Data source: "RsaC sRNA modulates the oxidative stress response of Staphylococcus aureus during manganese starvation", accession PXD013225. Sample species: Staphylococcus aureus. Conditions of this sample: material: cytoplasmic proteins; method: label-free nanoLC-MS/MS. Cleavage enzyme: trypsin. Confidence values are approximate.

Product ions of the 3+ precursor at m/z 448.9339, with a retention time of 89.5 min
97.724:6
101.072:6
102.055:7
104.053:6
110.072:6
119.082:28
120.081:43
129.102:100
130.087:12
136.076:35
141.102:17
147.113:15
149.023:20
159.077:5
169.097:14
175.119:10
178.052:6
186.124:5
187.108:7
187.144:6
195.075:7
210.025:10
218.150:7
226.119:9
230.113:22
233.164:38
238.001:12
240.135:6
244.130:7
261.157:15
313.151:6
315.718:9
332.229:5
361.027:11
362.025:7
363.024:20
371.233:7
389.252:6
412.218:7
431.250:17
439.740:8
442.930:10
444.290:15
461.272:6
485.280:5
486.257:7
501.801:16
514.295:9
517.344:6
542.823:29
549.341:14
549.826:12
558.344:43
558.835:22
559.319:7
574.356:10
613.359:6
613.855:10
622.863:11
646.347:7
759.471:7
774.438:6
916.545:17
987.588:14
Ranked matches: {"FIPAGSVVLEGKK": 0.99}
Formula: C63H105N15O17
Calculated monoisotopic mass: 1343.7813 Da
Mass error: -1.1 ppm
Explained intensity: 40%
Neutral mass: 1343.780 Da
Order not fixed by the main ion series: F1-I2, G5-V8, G11-K12
Matched peaks: 102.055 E immonium, 120.081 F immonium, 129.102 y1-H2O, 130.087 y1-NH3, 147.113 y1, 226.119 int. PAG, 233.164 a2, 244.130 int. GSV, 261.157 b2, 313.151 int. PAGS, 332.229 y3, 412.218 int. PAGSV, 442.930 parent-H2O+++, 461.272 y4, 542.823 y11++, 574.356 y5, 916.545 y9, 987.588 y10